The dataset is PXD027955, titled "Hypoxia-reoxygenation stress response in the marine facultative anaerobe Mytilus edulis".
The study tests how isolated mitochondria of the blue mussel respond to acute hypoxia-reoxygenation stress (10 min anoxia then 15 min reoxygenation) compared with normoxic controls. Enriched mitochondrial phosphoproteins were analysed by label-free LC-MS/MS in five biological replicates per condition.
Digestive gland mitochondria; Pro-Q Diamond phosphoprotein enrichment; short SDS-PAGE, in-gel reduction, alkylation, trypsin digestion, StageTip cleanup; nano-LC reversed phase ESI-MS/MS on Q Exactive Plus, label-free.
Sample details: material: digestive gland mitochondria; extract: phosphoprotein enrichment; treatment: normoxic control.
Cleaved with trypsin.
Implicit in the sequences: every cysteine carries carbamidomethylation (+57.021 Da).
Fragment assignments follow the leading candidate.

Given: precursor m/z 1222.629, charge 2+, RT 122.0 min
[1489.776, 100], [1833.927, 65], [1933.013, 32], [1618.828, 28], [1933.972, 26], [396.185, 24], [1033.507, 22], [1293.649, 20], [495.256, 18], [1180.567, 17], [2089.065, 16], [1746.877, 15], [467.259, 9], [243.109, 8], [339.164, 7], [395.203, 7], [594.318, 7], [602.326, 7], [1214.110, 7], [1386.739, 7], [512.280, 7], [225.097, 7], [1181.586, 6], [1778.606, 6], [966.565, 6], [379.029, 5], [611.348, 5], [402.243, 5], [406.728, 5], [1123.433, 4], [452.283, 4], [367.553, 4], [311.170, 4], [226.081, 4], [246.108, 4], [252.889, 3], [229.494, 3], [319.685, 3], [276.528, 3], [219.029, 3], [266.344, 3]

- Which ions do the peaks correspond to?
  [(225.097, "b2-18"), (226.081, "b2-17"), (243.109, "b2"), (339.164, "b3-17"), (395.203, "b4-18"), (396.185, "b4-17"), (402.243, "y3"), (495.256, "b5-17"), (512.280, "b5"), (594.318, "b6-17"), (602.326, "y5"), (611.348, "b6"), (1033.507, "y9"), (1180.567, "y10"), (1214.110, "precursor-17^2"), (1293.649, "y11"), (1489.776, "y13"), (1618.828, "y14"), (1746.877, "y15"), (1833.927, "y16"), (1933.013, "y17"), (2089.065, "y19")]

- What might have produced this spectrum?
  QNIGVVSQEPVLFGCTIAENIR
Est. probability: 99%